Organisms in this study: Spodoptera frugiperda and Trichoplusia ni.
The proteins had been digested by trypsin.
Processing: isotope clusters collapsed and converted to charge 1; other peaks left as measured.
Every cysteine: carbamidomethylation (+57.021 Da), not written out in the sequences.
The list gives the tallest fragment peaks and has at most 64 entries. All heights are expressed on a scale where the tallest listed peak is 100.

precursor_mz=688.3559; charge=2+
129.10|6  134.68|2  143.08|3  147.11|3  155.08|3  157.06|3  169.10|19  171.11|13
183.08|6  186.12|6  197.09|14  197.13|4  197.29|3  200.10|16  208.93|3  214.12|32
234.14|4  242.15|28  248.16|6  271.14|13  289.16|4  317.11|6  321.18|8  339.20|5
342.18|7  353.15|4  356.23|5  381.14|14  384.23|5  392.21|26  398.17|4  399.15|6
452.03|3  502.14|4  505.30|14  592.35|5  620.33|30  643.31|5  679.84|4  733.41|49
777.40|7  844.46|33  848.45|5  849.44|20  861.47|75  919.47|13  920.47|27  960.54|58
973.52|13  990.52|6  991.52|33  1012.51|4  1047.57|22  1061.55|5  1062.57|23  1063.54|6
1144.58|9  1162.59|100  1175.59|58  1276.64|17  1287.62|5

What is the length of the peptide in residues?
Residues: 13.

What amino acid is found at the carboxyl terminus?
Residue: lysine (K).

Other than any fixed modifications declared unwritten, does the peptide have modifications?
No, there is none to report.

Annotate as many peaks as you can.
m/z 147.11: y1 +K
m/z 234.14: y2 +S
m/z 321.18: y3 +S
m/z 392.21: y4 +A
m/z 505.30: y5 +I
m/z 620.33: y6 +D
m/z 733.41: y7 +L
m/z 861.47: y8 +Q
m/z 960.54: y9 +V
m/z 1047.57: y10 +S
m/z 1162.59: y11 +D
m/z 1276.64: y12 +N
m/z 214.12: b2 +VN
m/z 643.31: b6
m/z 129.10: y1-H2O
m/z 1144.58: y11-H2O
m/z 197.09: b2-NH3
m/z 398.17: b4-H2O
m/z 399.15: b4-NH3
m/z 186.12: a2
m/z 679.84: precursor-NH3^2
m/z 242.15: internal QL
m/z 317.11: internal NDS

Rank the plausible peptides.
VNDSVQLDIASSK
Posterior probability: 99%

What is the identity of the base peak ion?
Ion y11 is the peak at m/z 1162.59: the last 11 residues (DSVQLDIASSK), charge 1+.

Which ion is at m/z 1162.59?
m/z 1162.59, ion y11, the last 11 residues (DSVQLDIASSK), charge 1+.

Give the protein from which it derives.
40S ribosomal protein S4 (LOC113495374, A0A7E5VNH5, Trichoplusia ni), residues 156 to 168.